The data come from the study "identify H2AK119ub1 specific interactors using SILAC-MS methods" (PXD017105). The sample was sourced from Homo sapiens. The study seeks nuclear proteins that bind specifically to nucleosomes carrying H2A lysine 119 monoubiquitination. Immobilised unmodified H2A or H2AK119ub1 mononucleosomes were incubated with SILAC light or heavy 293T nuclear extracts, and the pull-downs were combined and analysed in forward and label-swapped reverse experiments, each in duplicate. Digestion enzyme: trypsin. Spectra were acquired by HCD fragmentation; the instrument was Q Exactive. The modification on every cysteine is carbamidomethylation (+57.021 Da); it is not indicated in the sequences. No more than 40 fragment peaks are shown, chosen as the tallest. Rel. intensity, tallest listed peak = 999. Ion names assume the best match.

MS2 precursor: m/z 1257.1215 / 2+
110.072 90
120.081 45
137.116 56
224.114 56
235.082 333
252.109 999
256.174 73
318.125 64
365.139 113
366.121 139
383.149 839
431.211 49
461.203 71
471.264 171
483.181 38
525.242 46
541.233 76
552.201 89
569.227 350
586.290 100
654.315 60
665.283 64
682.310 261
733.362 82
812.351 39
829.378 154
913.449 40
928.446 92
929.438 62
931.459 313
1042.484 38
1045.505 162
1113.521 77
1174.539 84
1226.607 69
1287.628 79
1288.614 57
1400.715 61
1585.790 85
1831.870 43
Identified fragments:
256.174 → y2
471.264 → y4
586.290 → y5
733.362 → y6
931.459 → y8
1045.505 → y9
1174.539 → y10
1287.628 → y11
1400.715 → y12
1585.790 → y14
252.109 → b2
383.149 → b3
569.227 → b4
682.310 → b5
829.378 → b6
928.446 → b7
1042.484 → b8
1113.521 → b9
1226.607 → b10
137.116 → y1-H2O
913.449 → y8-H2O
235.082 → b2-NH3
365.139 → b3-H2O
366.121 → b3-NH3
552.201 → b4-NH3
665.283 → b5-NH3
812.351 → b6-NH3
224.114 → a2
541.233 → a4
654.315 → a5
318.125 → internal MW
431.211 → internal MWI
461.203 → internal PTFD
110.072 → Imm-H
120.081 → Imm-F
What it could be:
- NHMWIFVNALIENPTFDSQTK[Label:13C(6)15N(2)], firm, 99%
Mods: a heavy SILAC label on K21; Chemical formula: C108[13C]6H169N27[15N]2O33S; Mass error: -0.6 ppm; Bond coverage: 16 of 20; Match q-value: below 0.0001; Protein match: DNA topoisomerase 2-alpha (TOP2A, P11388); Observed mass: 2512.228 Da; Order not shown by the fragments: N1-H2, P14-T15, S18-Q19, T20-K21